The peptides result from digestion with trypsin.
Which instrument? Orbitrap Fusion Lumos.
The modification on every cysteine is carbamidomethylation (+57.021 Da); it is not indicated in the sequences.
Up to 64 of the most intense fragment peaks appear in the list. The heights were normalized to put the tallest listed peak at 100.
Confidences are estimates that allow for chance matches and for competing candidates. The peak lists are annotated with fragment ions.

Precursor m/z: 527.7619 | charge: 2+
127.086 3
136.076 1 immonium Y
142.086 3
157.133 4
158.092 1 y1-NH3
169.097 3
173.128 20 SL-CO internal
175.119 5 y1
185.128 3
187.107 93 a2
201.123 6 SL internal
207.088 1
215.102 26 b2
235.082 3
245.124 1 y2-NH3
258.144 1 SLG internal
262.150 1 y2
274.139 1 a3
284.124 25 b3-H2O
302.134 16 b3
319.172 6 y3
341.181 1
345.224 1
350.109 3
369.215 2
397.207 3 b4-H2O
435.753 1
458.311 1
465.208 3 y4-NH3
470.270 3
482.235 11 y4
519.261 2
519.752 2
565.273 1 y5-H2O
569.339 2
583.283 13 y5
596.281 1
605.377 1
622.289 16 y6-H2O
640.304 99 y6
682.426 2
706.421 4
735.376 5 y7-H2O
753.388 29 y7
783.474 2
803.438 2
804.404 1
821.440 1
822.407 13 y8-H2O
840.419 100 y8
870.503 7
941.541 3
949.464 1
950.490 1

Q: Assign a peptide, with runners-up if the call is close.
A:
- DVSLGTYGSR, probability 99%

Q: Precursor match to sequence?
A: m/z calculated: 527.7618. Resulting error: +0.2 ppm.

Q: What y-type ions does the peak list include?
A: y1, y2, y3, y4, y5, y6, y7 and y8.

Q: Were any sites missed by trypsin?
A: No missed sites.